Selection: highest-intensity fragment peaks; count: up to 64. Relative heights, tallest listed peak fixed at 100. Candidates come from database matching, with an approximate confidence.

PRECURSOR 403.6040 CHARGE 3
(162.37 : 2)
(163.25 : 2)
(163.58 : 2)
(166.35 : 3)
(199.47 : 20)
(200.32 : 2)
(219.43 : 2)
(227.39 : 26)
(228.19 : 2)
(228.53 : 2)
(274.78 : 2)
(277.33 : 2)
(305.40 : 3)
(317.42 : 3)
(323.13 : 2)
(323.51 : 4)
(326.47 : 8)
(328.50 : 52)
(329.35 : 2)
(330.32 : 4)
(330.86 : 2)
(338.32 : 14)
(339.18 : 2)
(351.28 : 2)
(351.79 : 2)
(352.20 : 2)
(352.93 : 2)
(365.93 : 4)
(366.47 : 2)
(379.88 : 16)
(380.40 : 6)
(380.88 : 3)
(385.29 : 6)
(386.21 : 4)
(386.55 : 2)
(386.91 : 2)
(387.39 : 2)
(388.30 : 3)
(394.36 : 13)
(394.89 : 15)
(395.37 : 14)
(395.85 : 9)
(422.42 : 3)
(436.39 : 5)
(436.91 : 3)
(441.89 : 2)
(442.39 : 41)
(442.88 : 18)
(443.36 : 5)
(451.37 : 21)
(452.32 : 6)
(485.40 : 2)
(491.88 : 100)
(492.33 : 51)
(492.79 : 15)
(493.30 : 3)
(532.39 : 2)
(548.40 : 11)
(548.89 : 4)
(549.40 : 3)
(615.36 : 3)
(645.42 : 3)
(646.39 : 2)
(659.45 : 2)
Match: LLVK[+304.2054]LYR
How sure: very strong
Modified residues: an iTRAQ 8-plex tag on K4 | Precursor error: -4.8 ppm | Matched intensity: 55% | Measured neutral mass: 1207.790 Da
Assigned peaks:
199.47,a(2)
227.39,b(2)
326.47,b(3)
328.50,y(5)^3
338.32,y(2)
379.88,b(4)^2
442.39,y(4)^2
451.37,y(3)
452.32,y(3) M+1
491.88,y(5)^2
548.40,y(6)^2

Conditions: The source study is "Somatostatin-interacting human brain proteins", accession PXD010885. Sample organism: Homo sapiens. Recorded for this sample: material: brain frontal lobe extract; clinical group: non-dementia postmortem; extract: streptavidin affinity capture eluate with biotinylated somatostatin peptide baits; mixed baits: SST28, SST14, SST14Δ7–10 control. Proteolysis was carried out with trypsin. Data were collected with CID fragmentation on Orbitrap Fusion ETD. Fragment tolerance: 0.5 m/z.